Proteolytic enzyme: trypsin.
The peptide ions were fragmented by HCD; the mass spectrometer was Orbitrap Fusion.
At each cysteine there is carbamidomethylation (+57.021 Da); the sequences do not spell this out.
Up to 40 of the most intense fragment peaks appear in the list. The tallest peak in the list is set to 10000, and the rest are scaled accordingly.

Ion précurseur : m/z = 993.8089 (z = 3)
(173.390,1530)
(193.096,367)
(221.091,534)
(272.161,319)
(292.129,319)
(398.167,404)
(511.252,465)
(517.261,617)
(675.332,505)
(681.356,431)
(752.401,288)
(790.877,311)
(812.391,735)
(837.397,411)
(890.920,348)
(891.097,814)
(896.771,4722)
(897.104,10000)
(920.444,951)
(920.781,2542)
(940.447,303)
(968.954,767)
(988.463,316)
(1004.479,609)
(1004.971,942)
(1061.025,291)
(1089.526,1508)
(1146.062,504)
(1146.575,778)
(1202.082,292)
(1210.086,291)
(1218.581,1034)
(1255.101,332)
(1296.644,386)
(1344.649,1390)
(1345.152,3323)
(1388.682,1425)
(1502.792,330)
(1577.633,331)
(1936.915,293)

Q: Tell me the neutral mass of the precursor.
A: 2978.405 Da; that is (m/z − 1.00728) times 3.

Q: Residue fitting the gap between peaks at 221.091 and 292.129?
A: They sit 71.038 apart, and that matches alanine (A) (residue mass 71.037).

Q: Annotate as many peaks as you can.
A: 517.261 [y_5] | 675.332 [y_7] | 812.391 [y_8] | 790.877 [y_14++] | 890.920 [y_16++] | 940.447 [y_17++] | 1936.915 [y_18] | 968.954 [y_18++] | 1004.479 [y_19++] | 1061.025 [y_20++] | 1089.526 [y_21++] | 1146.062 [y_22++] | 1210.086 [y_23++] | 1344.649 [y_26++] | 896.771 [y_26+++] | 920.444 [y_27+++] | 221.091 [b_2] | 292.129 [b_3] | 193.096 [a_2] | 398.167 [internal PGDQ] | 511.252 [internal PGDQI] | 897.104 [y_26+++ iso1] | 920.781 [y_27+++ iso1] | 1345.152 [y_26++ iso1]

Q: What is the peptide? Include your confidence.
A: GYAPGDQIGLAGVEASYQNYLHGTPGSEK
Confidence: confident
Alternative assignments: none